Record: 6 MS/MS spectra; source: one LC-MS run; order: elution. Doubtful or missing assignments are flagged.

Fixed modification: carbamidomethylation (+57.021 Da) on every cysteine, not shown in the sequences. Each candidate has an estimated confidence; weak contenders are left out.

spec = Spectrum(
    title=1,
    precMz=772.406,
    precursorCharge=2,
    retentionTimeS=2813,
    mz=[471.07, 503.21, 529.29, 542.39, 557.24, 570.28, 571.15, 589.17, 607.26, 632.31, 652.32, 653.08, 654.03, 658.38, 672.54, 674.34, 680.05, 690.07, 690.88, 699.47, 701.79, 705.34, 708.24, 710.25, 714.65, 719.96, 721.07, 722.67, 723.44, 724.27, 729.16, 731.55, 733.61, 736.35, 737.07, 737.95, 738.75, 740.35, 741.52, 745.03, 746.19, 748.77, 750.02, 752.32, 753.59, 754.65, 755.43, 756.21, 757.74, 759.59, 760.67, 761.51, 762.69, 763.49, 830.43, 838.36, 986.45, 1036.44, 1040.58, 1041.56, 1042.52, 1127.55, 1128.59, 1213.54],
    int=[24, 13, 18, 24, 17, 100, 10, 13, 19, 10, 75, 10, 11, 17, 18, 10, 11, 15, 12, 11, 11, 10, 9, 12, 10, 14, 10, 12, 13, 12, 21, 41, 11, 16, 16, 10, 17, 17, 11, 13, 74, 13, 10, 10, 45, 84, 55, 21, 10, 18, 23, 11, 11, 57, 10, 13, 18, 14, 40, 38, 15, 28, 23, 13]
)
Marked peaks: 589.17: y5 | 680.05: y12(2+) | 737.07: y13(2+) +N | 1213.54: b11 | 763.49: p-18(2+)
Best candidate: ANIARKEATEESPK
Chance of being right: 0.80
Alternatives: anything else, probability 0.20

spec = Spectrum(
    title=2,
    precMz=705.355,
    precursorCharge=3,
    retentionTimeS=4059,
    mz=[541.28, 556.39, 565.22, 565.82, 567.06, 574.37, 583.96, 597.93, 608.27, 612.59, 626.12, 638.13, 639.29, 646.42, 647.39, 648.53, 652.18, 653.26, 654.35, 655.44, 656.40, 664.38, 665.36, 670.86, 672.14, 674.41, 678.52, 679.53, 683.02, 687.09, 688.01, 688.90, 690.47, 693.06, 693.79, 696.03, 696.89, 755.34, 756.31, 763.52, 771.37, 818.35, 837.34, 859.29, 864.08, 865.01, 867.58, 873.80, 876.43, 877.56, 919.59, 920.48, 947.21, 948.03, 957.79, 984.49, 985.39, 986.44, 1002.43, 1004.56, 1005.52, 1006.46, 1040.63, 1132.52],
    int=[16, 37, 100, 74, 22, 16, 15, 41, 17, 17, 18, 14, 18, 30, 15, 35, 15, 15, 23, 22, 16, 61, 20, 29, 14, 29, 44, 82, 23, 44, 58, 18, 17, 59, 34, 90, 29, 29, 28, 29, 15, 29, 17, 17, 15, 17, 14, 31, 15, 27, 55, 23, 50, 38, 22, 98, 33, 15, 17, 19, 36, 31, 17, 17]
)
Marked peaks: 818.35: y7 | 565.22: y10(2+) +PLT | 873.80: y15(2+) | 947.21: y16(2+) +F | 837.34: b7 | 984.49: b8 +F | 541.28: b9(2+) +P | 597.93: b10(2+) +L | 648.53: b11(2+) +T | 639.29: y11(2+) or b11-18(2+) | 919.59: y8 or b16(2+) | 985.39: b8+i
Best candidate: GYFDKEPFPLTSNDLIEK picked at isotope +1
Chance of being right: 0.80
Alternatives: anything else, probability 0.20

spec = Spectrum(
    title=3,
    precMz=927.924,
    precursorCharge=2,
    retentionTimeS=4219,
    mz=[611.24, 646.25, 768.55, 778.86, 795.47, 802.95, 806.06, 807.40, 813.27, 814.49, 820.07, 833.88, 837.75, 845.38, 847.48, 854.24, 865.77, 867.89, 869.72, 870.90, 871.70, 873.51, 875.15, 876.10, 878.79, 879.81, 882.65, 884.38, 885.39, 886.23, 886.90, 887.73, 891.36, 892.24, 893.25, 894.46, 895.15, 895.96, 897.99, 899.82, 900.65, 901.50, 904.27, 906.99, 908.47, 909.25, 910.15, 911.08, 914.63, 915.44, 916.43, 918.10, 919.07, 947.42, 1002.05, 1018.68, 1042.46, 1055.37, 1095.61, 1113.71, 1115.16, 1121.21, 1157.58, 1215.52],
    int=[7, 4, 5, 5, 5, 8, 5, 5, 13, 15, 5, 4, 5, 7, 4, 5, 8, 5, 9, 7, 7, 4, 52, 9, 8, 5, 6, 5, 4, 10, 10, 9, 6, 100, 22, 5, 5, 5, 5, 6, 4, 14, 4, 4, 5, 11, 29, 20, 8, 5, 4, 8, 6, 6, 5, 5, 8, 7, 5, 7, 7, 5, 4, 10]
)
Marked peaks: 611.24: y4 | 813.27: y6 +N(deam)S | 884.38: y7 +A | 1055.37: y9 +GN | 1215.52: y10 +C | 814.49: y14(2+) | 1042.46: b10 | 1157.58: b11 +N(deam)
Best candidate: NILEGLCGNAN(deam)SSYWR
Chance of being right: 0.80
Alternatives: anything else, probability 0.20

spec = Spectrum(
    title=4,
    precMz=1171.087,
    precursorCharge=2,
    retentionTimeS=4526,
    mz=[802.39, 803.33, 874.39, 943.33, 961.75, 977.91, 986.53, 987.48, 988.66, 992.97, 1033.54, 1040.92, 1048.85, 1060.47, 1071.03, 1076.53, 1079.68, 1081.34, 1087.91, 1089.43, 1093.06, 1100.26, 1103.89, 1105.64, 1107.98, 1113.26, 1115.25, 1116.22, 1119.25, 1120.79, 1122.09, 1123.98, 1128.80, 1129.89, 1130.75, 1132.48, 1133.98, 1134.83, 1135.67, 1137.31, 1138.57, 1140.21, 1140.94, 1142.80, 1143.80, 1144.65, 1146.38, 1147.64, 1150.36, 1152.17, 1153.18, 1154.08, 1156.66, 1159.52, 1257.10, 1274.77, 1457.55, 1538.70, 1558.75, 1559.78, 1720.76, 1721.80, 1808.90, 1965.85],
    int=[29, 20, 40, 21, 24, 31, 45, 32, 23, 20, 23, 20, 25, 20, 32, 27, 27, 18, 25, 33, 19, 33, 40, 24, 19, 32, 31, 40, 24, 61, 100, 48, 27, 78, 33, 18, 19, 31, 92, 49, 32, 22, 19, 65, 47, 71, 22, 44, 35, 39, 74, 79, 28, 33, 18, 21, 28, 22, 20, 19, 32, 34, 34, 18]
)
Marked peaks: 874.39: y8 | 1457.55: y13 | 1558.75: y14 +T | 1808.90: y16 +SY | 961.75: y17(2+) +L | 1089.43: y20(2+) +NAA | 1538.70: b14 | 1965.85: b18 | 1720.76: b16-18 | 1559.78: y14+i
Best candidate: YNAALSYTNQDLIASLNLN(deam)NK
Chance of being right: 0.35
Alternatives: YNAALSYTNQDLIASLN(deam)LNNK, probability 0.25; YNAALSYTNQDLIASLNLNN(deam)K, probability 0.25

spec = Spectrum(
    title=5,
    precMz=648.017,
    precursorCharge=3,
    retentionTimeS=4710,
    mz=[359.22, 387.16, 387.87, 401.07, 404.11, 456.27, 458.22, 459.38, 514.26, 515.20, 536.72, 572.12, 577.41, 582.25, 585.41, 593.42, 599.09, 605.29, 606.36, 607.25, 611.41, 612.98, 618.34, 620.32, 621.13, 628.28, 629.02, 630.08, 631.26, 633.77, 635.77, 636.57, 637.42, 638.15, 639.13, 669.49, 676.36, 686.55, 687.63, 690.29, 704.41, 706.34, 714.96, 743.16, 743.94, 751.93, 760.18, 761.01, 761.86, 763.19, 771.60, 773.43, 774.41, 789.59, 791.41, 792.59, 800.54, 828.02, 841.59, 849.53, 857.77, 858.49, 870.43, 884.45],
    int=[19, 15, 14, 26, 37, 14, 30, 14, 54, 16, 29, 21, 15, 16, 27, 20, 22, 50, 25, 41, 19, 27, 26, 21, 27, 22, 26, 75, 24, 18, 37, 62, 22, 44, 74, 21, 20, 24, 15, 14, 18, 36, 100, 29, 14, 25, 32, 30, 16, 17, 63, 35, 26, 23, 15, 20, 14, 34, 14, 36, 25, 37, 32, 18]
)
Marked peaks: 359.22: y3 +ALR | 458.22: y4 +V | 605.29: y5 +F | 676.36: y6 +A | 773.43: y7 +P | 536.72: y10(2+) +ANN | 593.42: y11(2+) +I | 629.02: y12(2+) +A | 686.55: y13(2+) +N(deam) | 714.96: y14(2+) +G | 771.60: y15(2+) +I | 514.26: b5 | 870.43: b9 | 585.41: b12(2+) +ANN | 633.77: b13(2+) +P | 669.49: b14(2+) +A | 792.59: b16(2+) +FV | 884.45: b18(2+) +AL | 828.02: b17(2+) or y16(2+) | 515.20: b5+i | 606.36: y5+i
Best candidate: SAELIGN(deam)AIANNPAFVALR
Chance of being right: 0.90
Alternatives: nothing close
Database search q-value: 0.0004

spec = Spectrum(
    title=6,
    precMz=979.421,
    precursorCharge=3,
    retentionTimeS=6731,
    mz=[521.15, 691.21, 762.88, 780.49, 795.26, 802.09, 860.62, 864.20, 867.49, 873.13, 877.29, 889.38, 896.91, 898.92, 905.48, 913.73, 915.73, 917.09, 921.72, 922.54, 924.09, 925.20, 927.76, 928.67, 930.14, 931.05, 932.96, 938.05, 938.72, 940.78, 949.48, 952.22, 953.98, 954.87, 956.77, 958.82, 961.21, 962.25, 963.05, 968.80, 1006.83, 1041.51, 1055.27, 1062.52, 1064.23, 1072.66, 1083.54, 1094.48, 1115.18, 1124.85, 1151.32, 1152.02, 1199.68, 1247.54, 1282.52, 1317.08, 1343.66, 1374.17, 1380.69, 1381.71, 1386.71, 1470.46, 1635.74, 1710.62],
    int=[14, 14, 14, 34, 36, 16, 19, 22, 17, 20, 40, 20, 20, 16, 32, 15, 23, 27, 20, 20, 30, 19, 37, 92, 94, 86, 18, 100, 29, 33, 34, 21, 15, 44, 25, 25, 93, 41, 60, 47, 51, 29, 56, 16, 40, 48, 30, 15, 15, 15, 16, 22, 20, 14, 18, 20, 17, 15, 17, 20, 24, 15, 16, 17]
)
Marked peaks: 795.26: y7 | 924.09: y8 +E | 1094.48: y10 +IG | 1151.32: y11 +G | 1282.52: y12 +M | 1381.71: y13 +V | 691.21: y13(2+) | 921.72: b16(2+) | 1006.83: b18(2+) +IG | 1199.68: b22(2+) | 521.15: y4-17 | 968.80: b17-18(2+) | 925.20: y8+i
Best candidate: DEEEDMEALLDTYVMGIGEADAFSER picked at isotope +1
Chance of being right: 0.90
Alternatives: nothing close
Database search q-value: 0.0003

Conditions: Proteins were subjected to digestion with trypsin. Spectra were acquired by CID fragmentation. MS2 resolution: low (0.5 m/z tolerance).